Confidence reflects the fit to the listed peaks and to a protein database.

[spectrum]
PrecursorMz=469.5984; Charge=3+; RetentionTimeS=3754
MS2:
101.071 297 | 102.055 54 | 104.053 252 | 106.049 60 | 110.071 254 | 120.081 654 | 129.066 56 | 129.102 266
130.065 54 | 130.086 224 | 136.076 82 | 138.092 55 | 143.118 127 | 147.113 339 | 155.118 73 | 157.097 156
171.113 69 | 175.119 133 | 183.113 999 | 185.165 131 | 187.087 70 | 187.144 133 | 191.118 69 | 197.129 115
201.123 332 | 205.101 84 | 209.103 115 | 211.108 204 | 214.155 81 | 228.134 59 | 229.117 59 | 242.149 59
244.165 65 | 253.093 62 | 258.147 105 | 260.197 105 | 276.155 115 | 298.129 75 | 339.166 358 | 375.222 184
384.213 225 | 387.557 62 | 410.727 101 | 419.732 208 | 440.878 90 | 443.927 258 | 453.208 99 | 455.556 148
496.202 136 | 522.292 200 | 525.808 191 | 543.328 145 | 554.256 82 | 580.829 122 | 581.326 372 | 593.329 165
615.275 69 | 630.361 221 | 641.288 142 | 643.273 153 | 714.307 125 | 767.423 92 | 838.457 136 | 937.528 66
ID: EVQLVAHSPWLK [0.99]
Mods: none
Monoisotopic mass: 1405.7718 Da
Matched intensity: 42%
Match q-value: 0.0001
Residues the ladder does not order: E1-V2, P9-W10
Identified fragments:
| m/z | ion |
|---|---|
| 581.326 | y10-NH3++ |
| 339.166 | b3-H2O |
| 147.113 | y1 |
| 201.123 | a2 |
| 101.071 | immonium Q |
| 129.102 | y1-H2O |
| 110.071 | immonium H |
| 384.213 | y6++ |
| 130.086 | y1-NH3 |
| 630.361 | y5 |
| 419.732 | y7++ |
| 211.108 | b2-H2O |
| 525.808 | y9++ |
| 543.328 | y4 |
| 838.457 | y7 |
| 580.829 | y10-H2O++ |
| 260.197 | y2 |
| 410.727 | y7-H2O++ |
| 767.423 | y6 |
| 937.528 | y8 |
| 229.117 | b2 |
| 102.055 | a1 |

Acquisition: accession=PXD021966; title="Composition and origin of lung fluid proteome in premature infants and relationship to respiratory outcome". The analysed material came from Homo sapiens. Recorded for this sample: material: blood plasma; clinical group: intubated premature infant with lung injury. The protein sample was treated with trypsin for digestion. Which instrument and fragmentation? Q Exactive and HCD.